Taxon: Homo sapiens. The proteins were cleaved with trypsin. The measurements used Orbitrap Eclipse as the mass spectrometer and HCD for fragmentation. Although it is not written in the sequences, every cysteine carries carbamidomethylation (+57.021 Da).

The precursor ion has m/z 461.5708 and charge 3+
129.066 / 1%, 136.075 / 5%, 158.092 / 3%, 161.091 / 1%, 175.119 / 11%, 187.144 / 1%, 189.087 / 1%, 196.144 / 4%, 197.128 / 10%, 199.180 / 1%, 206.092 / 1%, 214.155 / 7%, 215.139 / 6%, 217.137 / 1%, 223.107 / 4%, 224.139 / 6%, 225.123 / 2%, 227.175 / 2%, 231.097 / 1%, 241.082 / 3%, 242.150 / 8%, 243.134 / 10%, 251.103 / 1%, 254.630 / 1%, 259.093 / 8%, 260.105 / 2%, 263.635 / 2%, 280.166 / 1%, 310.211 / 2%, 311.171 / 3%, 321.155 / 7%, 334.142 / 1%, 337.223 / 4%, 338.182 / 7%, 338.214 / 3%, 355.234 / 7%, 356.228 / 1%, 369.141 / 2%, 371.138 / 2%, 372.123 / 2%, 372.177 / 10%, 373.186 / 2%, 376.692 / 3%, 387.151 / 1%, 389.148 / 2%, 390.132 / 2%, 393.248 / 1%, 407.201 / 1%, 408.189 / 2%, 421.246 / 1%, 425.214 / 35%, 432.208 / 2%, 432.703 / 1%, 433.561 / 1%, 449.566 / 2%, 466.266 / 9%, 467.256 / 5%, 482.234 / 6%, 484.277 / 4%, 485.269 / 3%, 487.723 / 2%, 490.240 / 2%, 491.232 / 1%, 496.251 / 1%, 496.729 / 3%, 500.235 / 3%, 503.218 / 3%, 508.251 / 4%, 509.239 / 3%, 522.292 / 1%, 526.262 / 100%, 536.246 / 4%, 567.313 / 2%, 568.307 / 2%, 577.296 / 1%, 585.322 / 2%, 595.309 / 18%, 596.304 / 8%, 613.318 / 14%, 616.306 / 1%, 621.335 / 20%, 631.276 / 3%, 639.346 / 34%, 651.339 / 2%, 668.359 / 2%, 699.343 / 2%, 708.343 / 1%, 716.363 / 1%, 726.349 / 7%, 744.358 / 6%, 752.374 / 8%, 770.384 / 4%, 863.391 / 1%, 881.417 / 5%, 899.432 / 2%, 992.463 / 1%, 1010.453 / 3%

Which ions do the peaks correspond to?
| m/z | ion |
|---|---|
| 136.075 | imm Y |
| 158.092 | y1-NH3 |
| 161.091 | internal TS-CO |
| 175.119 | y1 |
| 187.144 | internal LT-CO |
| 189.087 | internal TS |
| 197.128 | internal LT-H2O |
| 199.180 | internal LL-CO |
| 214.155 | a2 |
| 215.139 | internal LT |
| 223.107 | internal SY-CO |
| 224.139 | b2-H2O |
| 225.123 | b2-NH3 |
| 227.175 | internal LL |
| 231.097 | internal EE-CO |
| 241.082 | internal EE-H2O |
| 242.150 | b2 |
| 243.134 | internal LE |
| 251.103 | internal SY |
| 254.630 | y4-H2O++ |
| 259.093 | internal EE |
| 263.635 | y4++ |
| 311.171 | y5-H2O++ |
| 321.155 | y2-NH3 |
| 337.223 | b3-H2O |
| 338.182 | y2 |
| 355.234 | b3 |
| 372.123 | internal EEM-H2O |
| 372.177 | internal LEE |
| 376.692 | y6-H2O++ |
| 390.132 | internal EEM |
| 407.201 | y3-H2O |
| 408.189 | y3-NH3 |
| 425.214 | y3 |
| 466.266 | b4-H2O |
| 484.277 | b4 |
| 503.218 | internal LEEM |
| 508.251 | y4-H2O |
| 509.239 | y4-NH3 |
| 526.262 | y4 |
| 585.322 | a5 |
| 595.309 | b5-H2O |
| 613.318 | b5 |
| 621.335 | y5-H2O |
| 639.346 | y5 |
| 716.363 | a6 |
| 726.349 | b6-H2O |
| 744.358 | b6 |
| 752.374 | y6-H2O |
| 770.384 | y6 |
| 881.417 | y7-H2O |
| 899.432 | y7 |
| 1010.453 | y8-H2O |

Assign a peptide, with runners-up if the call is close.
QLLEEMLTSYR (confidence 99%)

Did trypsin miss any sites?
Missed sites: 0.